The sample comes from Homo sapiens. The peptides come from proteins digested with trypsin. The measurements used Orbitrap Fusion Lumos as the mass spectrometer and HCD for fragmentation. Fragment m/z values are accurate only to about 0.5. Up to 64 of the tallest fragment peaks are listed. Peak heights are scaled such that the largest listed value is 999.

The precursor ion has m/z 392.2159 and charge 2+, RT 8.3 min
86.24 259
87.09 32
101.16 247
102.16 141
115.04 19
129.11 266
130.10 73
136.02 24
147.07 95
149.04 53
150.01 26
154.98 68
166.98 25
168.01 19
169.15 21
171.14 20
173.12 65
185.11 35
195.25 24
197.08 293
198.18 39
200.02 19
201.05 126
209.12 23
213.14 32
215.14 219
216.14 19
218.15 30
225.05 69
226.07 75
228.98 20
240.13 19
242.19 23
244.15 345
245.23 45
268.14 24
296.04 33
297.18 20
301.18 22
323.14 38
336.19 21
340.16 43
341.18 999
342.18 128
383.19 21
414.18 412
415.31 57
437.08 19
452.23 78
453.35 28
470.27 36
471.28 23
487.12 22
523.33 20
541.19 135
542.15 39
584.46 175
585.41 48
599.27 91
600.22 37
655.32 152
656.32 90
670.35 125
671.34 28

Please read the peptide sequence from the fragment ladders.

The 2+ precursor at m/z 392.2159 corresponds to a neutral mass of 782.417 Da.

y series from the C-terminal end, starting value H2O + H+ (19.018):
y1 147.07: +128.05 = K/Q
y2 244.15: +97.08 = P
y3 341.18: +97.03 = P
y4 470.27: +129.09 = E
y5 541.19: +70.92 = A
Gap between the last y ion and the whole peptide (MH+): 242.23 = a gap that may be E + L/I, or K/Q + N (this step gives no order)

Sequence with mass gaps: [242.23 Da]AEPP(K/Q).

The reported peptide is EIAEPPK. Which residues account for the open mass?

242.23 = EI (calculated 242.127)
The peptide's calculated mass is 782.417 Da.

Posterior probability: 99%
Fragment annotation:
86.24  imm(L/I)
129.11  y1-H2O+
147.07  y1+
215.14  a2+
225.05  b2-H2O+
244.15  y2+
296.04  b3-H2O+
323.14  y3-H2O+
341.18  y3+
452.23  y4-H2O+
470.27  y4+
541.19  y5+
542.15  y5+ iso1